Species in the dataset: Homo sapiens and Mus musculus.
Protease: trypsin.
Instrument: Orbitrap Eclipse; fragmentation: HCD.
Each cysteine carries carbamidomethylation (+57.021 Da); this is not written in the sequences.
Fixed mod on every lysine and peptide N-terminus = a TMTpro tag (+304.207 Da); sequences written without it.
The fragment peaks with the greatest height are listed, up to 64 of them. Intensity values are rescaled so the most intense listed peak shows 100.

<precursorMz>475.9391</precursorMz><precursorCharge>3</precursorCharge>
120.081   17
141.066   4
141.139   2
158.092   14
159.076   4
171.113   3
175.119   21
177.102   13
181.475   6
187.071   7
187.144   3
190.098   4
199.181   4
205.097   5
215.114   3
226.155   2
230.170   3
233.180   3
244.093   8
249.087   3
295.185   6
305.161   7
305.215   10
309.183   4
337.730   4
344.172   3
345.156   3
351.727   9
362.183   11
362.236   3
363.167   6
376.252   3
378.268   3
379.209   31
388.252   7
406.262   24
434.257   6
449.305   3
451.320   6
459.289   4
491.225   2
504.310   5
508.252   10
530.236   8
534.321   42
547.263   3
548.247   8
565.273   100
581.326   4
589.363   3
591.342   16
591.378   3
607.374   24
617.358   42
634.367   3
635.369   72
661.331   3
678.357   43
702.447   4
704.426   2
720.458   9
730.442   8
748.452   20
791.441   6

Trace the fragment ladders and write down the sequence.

Since the precursor at m/z 475.9391 has charge 3+, its neutral mass is 1424.795 Da.

y ions read from the C-terminal end; the starting point is water plus a proton (19.018):
y1 175.119: +156.101 = R
y3 379.209: +204.090 = perhaps F + G (order unknown)
y4 508.252: +129.043 = E
y5 565.273: +57.021 = G
y6 678.357: +113.084 = L/I
y7 791.441: +113.084 = L/I
From the final y ion to the full peptide (MH+): 634.36 = residues left unassigned

The b series goes from the N-terminus, and its starting value is a proton (1.007):
b1 406.262: +405.255 = T with the terminal +304.21
b ion 534.321: +128.059 = perhaps Q, or A + G (order unknown)
b ion 635.369: +101.048 = T
b ion 748.452: +113.083 = L/I

From these steps alone: T<gap 128.059>TLLGE<gap 204.090>R. L is written for L/I.

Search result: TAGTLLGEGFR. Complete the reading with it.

The gap of 128.059 is AG, calculated 128.059.
The gap of 204.090 is GF, calculated 204.090.
Total: 1424.795 Da calculated, 1424.795 Da from the precursor.

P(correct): 99%
Peak annotations:
565.273  y5
635.369  b4
678.357  y6
617.358  b4-H2O
534.321  b3
379.209  y3
607.374  a4
406.262  b1
175.119  y1
748.452  b5
120.081  immonium F
158.092  y1-NH3
177.102  int GF-CO
362.183  y3-NH3
508.252  y4
305.215  intact tag
720.458  a5
730.442  b5-H2O
244.093  int GEG
548.247  y5-NH3
187.071  int GE
305.161  y2-NH3
791.441  y7
205.097  int GF
141.066  int GT-H2O
159.076  int GT
459.289  b2-H2O
378.268  a1
449.305  a2
547.263  y5-H2O
171.113  int LG
661.331  y6-NH3
491.225  y4-NH3